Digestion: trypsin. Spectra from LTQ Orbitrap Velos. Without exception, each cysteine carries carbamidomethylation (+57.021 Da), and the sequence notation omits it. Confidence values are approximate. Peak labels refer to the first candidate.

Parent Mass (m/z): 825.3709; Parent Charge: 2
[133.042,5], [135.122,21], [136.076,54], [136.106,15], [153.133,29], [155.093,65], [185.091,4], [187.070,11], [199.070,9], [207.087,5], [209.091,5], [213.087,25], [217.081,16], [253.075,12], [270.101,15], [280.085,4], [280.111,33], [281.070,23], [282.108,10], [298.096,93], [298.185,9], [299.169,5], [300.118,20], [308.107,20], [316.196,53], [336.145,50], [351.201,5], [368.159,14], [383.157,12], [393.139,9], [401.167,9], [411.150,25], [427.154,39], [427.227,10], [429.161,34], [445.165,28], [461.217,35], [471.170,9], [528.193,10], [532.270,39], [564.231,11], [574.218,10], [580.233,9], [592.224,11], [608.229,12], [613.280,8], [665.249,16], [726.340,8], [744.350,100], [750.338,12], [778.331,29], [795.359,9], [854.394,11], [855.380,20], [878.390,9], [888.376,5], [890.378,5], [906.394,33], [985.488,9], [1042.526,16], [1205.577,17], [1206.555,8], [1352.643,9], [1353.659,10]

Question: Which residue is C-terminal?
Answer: K = lysine.

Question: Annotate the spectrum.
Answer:
ion	m/z
immonium C(cam)	133.042
y1-H2O	135.122
immonium Y	136.076
y1-NH3	136.106
y1	153.133
PD-CO internal	185.091
SE-H2O internal	199.070
PD internal	213.087
SE internal	217.081
a2	270.101
b2-H2O	280.085
CF-CO internal	280.111
PDS-H2O internal	282.108
b2	298.096
y2-H2O	298.185
y2-NH3	299.169
PDS internal	300.118
CF internal	308.107
y2	316.196
FYG internal	368.159
b3-H2O	427.154
y3-H2O	427.227
PDSE internal	429.161
b3	445.165
CFY internal	471.170
CFYG internal	528.193
y4	532.270
a4	580.233
PDSEY internal	592.224
b4	608.229
b5	665.249
y6-H2O	726.340
y6	744.350
a6	750.338
b6	778.331
y7-H2O	854.394
y7-NH3	855.380
b7-H2O	888.376
b7	906.394
y8	985.488
y10	1205.577
y11	1352.643

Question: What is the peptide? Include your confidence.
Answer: {"HCFYGLQPDSEYK(+6)": 0.99}

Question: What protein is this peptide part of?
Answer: Collagen alpha-1(XIV) chain (COL14A1, Q05707), residues 972 to 984.

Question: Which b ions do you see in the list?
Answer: b2, b3, b4, b5, b6 and b7.